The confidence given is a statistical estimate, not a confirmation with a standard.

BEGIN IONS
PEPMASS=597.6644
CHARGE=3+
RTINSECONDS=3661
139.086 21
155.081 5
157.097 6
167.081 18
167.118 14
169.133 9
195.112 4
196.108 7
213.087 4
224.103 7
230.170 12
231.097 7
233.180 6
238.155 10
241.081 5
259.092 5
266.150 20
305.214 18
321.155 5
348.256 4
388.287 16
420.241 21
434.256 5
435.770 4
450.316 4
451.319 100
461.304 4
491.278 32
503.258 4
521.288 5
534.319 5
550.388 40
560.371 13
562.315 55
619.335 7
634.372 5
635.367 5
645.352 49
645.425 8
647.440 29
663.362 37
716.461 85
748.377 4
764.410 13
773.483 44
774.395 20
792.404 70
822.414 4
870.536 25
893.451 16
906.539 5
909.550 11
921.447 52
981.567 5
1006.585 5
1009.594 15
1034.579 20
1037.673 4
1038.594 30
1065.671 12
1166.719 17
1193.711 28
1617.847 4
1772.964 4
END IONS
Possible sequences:
1. [+304.2071]-DAATEEPGS[-18.0106]PVK[+304.2071] 90%
Formula: C66[13C]14H129N15[15N]4O26
Calculated mass: 1789.9707 Da
Mass error: +0.4 ppm
Share of listed intensity explained: 73%
Cleavages seen: 11 of 11
Source protein: Beta-adducin (Add2, Q05764)
Location: 586-597
Peak labels: 139.09 = internal-S[-18.0106]P-CO, 155.08 = internal-PG, 167.08 = internal-S[-18.0106]P, 213.09 = internal-TE-H2O, 224.10 = internal-PGS[-18.0106], 231.10 = internal-TE, 241.08 = internal-EE-H2O, 259.09 = internal-EE, 266.15 = internal-S[-18.0106]PV, 305.21 = cleaved tag, 321.16 = internal-PGS[-18.0106]P, 420.24 = b1, 435.77 = y6 2+, 451.32 = y1, 491.28 = b2, 534.32 = a3, 550.39 = y2, 562.32 = b3, 635.37 = a4, 645.35 = b4-H2O, 647.44 = y3, 663.36 = b4, 716.46 = y4, 764.41 = a5, 773.48 = y5, 774.40 = b5-H2O, 792.40 = b5, 870.54 = y6, 893.45 = a6, 921.45 = b6, 981.57 = y7-H2O

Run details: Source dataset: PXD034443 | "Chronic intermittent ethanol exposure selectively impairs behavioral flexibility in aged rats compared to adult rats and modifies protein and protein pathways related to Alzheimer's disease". The sample was sourced from Rattus norvegicus. Conditions of this sample: material: hippocampus; time: aged (70 weeks old at start); extract: phosphopeptide enrichment; tmt mix: ethanol gavage and water gavage rats; fraction: 11. Proteolysis was carried out with trypsin. MS instrument: Q Exactive HF.